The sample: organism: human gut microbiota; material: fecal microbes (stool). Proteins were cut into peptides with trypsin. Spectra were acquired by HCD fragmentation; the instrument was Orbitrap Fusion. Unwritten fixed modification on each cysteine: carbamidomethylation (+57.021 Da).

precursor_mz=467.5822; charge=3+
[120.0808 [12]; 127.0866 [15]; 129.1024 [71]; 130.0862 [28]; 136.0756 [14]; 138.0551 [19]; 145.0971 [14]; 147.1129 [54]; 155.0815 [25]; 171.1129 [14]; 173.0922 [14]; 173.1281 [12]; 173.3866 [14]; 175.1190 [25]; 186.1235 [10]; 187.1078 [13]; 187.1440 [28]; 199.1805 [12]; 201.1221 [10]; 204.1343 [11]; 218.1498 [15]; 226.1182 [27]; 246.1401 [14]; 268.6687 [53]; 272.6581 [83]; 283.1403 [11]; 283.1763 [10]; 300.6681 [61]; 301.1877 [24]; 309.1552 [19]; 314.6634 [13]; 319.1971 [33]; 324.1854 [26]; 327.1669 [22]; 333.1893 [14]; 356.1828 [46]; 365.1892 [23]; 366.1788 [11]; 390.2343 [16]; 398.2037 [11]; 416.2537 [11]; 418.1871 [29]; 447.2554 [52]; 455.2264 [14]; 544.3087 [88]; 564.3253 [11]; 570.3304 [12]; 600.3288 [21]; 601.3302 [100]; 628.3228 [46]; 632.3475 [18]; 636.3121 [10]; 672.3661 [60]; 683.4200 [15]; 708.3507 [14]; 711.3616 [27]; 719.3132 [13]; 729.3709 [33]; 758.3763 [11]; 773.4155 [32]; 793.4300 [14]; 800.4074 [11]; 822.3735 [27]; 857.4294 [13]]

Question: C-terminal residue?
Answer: K, lysine.

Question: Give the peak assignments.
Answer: 127.0866 [GP-CO internal], 129.1024 [y1-H2O], 130.0862 [y1-NH3], 145.0971 [TA-CO internal], 147.1129 [y1], 155.0815 [GP internal], 173.0922 [TA internal], 187.1078 [y4-NH3²⁺], 201.1221 [y2-NH3], 218.1498 [y2], 226.1182 [AGP internal], 272.6581 [y6²⁺], 283.1403 [AGPG internal], 301.1877 [y3-H2O], 314.6634 [b5²⁺], 319.1971 [y3], 327.1669 [TAGP internal], 356.1828 [b6-H2O²⁺], 365.1892 [b6²⁺], 390.2343 [y4], 398.2037 [PGATA internal], 418.1871 [b3], 447.2554 [y5], 544.3087 [y6], 564.3253 [b5-CH4SO], 570.3304 [y12²⁺], 600.3288 [a5], 601.3302 [y7], 628.3228 [b5], 672.3661 [y8], 711.3616 [b6-H2O], 729.3709 [b6], 773.4155 [y9], 793.4300 [b8-CH4SO], 800.4074 [b7], 857.4294 [b8]

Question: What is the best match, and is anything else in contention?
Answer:
1. M[Oxidation]NRPITAGPGATAK, high, 99%

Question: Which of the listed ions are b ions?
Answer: b3, b5, b6, b7 and b8.

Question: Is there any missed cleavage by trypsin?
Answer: Zero.

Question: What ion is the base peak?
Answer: At m/z 601.3302 the ion is y7, which denotes the last 7 residues (GPGATAK), charge 1+.